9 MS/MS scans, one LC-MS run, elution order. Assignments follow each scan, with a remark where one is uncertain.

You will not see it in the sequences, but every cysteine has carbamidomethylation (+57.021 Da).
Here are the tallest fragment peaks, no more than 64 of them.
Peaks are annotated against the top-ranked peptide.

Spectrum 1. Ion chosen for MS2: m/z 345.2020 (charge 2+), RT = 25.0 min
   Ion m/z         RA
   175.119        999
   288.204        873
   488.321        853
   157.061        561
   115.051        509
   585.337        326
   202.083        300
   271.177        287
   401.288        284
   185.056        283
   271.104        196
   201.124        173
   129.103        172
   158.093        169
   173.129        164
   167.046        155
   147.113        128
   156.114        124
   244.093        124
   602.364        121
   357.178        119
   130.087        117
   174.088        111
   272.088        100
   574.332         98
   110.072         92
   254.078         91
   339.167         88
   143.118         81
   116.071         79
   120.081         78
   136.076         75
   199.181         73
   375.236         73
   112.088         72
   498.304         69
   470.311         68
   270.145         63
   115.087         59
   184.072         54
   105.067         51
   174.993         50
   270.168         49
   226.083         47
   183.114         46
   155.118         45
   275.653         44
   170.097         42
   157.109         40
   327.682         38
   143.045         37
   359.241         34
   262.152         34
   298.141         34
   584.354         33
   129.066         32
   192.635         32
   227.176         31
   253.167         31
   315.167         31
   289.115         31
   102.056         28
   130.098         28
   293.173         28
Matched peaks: imm(R-NH3) 112.088, b2+ 115.051, y1-H2O+ 157.109, y1-NH3+ 158.093, internal-SI-CO 173.129, a3+ 174.088, y1+ 175.119, internal-SI-H2O 183.114, b3-H2O+ 184.072, internal-IL-CO 199.181, internal-SI 201.124, b3+ 202.083, internal-IL 227.176, b4-H2O+ 271.104, y2-NH3+ 271.177, y2+ 288.204, b4+ 289.115, y3+ 401.288, y4-H2O+ 470.311, y4+ 488.321
Sequence: GGSSILR
How sure: favoured
Could also be: n/a

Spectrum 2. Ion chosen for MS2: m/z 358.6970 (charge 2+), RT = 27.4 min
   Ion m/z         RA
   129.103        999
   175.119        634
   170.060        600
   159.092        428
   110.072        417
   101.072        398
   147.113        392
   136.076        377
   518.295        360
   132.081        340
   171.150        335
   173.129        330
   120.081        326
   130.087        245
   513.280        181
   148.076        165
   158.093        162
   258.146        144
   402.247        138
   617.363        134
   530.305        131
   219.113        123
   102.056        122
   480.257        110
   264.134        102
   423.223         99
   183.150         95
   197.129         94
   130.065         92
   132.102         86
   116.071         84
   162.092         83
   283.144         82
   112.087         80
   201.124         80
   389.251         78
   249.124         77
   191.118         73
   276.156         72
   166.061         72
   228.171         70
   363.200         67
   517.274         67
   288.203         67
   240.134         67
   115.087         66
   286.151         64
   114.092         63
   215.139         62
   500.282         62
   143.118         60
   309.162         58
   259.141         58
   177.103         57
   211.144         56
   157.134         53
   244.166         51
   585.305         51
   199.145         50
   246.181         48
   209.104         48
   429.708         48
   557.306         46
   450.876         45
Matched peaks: none made
Sequence: no peptide assigned

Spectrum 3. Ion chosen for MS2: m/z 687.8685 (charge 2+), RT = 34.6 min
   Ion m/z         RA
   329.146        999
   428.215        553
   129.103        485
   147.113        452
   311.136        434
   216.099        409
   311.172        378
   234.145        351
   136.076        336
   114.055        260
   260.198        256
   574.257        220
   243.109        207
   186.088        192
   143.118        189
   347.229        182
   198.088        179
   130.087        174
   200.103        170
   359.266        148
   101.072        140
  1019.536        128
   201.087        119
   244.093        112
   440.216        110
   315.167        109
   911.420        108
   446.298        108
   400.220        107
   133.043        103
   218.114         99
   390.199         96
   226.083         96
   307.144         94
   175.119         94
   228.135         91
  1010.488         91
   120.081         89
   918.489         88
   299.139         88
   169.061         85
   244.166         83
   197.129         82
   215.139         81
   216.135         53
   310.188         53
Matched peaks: a1+ 101.072, y1-H2O+ 129.103, y1-NH3+ 130.087, y1+ 147.113, b2-NH3+ 169.061, b2+ 186.088, y2-H2O+ 216.135, b3-NH3+ 226.083, internal-GGI 228.135, y2+ 234.145, b3+ 243.109, y3+ 347.229, b5-NH3+ 440.216, y4+ 446.298, b10-H2O+ 911.420, y9+ 918.489, b11-H2O+ 1010.488, y10+ 1019.536
Sequence: QGGITSDQAAVISK
How sure: secure
Could also be: n/a
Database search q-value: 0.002

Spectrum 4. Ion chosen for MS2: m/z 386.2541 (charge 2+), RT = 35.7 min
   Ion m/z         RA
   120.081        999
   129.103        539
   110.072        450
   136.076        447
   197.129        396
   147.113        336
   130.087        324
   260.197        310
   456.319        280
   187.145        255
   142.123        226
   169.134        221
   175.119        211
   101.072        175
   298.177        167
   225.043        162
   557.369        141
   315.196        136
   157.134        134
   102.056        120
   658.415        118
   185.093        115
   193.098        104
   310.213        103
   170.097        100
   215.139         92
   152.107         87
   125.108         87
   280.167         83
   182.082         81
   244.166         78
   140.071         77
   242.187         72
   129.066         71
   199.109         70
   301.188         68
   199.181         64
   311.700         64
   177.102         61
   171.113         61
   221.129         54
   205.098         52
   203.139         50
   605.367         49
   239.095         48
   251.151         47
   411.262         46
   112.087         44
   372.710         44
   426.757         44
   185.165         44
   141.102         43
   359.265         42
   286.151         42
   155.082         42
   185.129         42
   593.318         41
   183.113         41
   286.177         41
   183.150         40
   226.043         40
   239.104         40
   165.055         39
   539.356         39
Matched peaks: y1-H2O+ 129.103, y1-NH3+ 130.087, y1+ 147.113, a2+ 187.145, b2-H2O+ 197.129, b2+ 215.139, y2-H2O+ 242.187, y2+ 260.197, b3-H2O+ 298.177, internal-PVL 310.213, y3+ 359.265, internal-TPVL 411.262, y4+ 456.319, y5-H2O+ 539.356, y5+ 557.369, y6+ 658.415
Sequence: LTTPVLK
How sure: probable
Could also be: n/a
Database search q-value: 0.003

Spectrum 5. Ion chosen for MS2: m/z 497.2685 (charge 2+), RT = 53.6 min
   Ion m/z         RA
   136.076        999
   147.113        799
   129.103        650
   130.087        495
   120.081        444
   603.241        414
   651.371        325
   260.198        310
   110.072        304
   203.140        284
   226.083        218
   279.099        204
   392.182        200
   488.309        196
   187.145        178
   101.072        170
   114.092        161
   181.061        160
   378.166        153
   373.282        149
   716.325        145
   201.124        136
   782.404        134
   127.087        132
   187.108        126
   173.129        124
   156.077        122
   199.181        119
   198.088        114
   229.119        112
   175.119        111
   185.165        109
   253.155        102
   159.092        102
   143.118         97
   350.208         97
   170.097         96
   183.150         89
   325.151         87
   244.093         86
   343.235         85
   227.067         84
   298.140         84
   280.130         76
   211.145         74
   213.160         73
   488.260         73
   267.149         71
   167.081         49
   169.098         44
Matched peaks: a1+ 101.072, y1-H2O+ 129.103, y1-NH3+ 130.087, imm(Y) 136.076, y1+ 147.113, internal-DL-CO 201.124, b2-H2O+ 226.083, b2-NH3+ 227.067, internal-DL 229.119, b2+ 244.093, y2+ 260.198, internal-YD 279.099, b3-H2O+ 325.151, y3+ 373.282, internal-DVY 378.166, internal-YDL 392.182, precursor-H2O++ 488.260, y4+ 488.309, b5-H2O+ 603.241, y5+ 651.371, b6-H2O+ 716.325
Sequence: QDVYDLLK
How sure: probable
Could also be: n/a
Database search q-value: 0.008

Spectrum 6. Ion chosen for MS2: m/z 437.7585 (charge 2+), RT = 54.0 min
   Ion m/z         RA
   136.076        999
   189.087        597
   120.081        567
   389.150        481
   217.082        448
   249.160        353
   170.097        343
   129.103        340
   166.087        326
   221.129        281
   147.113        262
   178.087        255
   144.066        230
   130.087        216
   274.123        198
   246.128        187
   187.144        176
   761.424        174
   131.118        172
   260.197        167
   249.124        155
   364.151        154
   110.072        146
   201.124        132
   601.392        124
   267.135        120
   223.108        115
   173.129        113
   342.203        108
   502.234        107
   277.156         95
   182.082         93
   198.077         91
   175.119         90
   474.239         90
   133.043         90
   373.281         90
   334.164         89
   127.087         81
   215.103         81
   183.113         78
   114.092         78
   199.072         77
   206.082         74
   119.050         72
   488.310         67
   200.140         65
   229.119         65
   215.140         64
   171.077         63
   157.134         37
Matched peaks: y1-H2O+ 129.103, y1-NH3+ 130.087, imm(C(cam)) 133.043, y1+ 147.113, a2+ 246.128, y2+ 260.197, b2+ 274.123, y3+ 373.281, a4+ 474.239, y4+ 488.310, b4+ 502.234, y5+ 601.392, y6+ 761.424
Sequence: ICLDILK
How sure: probable
Could also be: n/a
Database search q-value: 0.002

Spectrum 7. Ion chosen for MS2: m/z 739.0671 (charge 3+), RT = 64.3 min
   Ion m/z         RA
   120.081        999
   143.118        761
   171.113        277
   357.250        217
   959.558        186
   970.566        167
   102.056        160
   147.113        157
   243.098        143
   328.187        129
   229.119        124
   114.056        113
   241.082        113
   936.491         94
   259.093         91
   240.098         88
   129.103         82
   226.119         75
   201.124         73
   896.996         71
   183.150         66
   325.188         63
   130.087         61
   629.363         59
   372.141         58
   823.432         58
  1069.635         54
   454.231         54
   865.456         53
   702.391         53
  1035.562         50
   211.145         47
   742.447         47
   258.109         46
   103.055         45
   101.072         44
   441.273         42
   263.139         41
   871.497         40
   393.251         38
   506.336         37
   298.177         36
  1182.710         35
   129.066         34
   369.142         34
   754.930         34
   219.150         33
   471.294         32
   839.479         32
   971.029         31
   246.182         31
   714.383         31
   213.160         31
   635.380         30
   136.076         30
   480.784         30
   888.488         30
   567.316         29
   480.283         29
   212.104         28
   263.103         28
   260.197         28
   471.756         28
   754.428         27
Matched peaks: none made
Sequence: not identified

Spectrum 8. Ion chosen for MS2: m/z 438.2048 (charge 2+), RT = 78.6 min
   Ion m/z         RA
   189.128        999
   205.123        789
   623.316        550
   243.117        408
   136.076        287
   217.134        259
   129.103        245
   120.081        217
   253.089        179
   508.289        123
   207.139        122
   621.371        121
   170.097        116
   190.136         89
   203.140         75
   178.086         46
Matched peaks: none made
Sequence: no peptide assigned

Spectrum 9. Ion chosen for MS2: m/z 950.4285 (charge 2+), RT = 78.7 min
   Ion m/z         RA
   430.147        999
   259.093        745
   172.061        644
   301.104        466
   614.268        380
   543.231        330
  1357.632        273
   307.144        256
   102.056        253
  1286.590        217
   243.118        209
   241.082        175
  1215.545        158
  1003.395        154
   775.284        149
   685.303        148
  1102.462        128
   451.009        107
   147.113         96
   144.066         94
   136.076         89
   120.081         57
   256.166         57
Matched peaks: none made
Sequence: none found

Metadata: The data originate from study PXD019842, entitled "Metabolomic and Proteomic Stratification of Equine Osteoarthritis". The sample was sourced from Equus caballus. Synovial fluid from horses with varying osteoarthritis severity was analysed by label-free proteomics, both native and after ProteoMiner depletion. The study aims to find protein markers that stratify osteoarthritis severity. Conditions of this sample: material: synovial fluid; extract: ProteoMiner depleted. Proteins were cut into peptides with trypsin. Note that the instrument was Q Exactive.